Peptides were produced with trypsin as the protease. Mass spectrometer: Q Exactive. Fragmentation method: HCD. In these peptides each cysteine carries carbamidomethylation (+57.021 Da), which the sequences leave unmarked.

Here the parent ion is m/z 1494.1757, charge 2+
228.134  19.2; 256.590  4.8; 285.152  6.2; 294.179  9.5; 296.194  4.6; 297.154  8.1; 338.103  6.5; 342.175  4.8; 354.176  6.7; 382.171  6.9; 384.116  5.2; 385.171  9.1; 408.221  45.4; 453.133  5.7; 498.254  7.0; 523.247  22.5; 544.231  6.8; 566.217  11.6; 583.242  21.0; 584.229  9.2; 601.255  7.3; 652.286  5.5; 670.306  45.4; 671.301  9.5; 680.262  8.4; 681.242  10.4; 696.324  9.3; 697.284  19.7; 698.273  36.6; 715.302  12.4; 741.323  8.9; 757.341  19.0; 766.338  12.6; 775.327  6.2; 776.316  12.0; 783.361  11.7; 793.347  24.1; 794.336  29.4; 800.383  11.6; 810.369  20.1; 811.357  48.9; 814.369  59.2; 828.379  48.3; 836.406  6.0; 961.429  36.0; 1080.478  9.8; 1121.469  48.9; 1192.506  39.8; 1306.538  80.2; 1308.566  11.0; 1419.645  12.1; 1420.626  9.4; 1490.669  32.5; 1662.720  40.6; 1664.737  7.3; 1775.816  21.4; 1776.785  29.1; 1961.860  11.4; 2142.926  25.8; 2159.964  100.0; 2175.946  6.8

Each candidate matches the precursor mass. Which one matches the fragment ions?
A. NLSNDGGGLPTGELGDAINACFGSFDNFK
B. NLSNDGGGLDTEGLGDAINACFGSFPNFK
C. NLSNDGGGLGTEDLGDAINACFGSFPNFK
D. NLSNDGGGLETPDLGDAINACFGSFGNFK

Best fit: A

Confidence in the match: 99%
Fragment ions:
| m/z | ion |
|---|---|
| 2159.964 | y20 |
| 1306.538 | y11 |
| 814.369 | y7 |
| 811.357 | b9-NH3 |
| 1121.469 | y9 |
| 828.379 | b9 |
| 670.306 | y5 |
| 408.221 | y3 |
| 1662.720 | y15 |
| 1192.506 | y10 |
| 698.273 | b8-NH3 |
| 961.429 | y8 |
| 1490.669 | y13 |
| 794.336 | y14-H2O++ |
| 2142.926 | y20-NH3 |
| 523.247 | y4 |
| 1775.816 | y16 |
| 583.242 | b6-H2O |
| 810.369 | b9-H2O |
| 697.284 | b8-H2O |
| 228.134 | b2 |
| 757.341 | y6 |
| 715.302 | b8 |
| 1419.645 | y12 |
| 800.383 | a9 |
| 1961.860 | y18 |
| 1080.478 | y20++ |
| 294.179 | y2 |
| 584.229 | b6-NH3 |
| 385.171 | internal PTGE |
| 297.154 | b3-H2O |
| 601.255 | b6 |
| 498.254 | internal PTGEL |
| 544.231 | b5 |
| 285.152 | internal GGGL |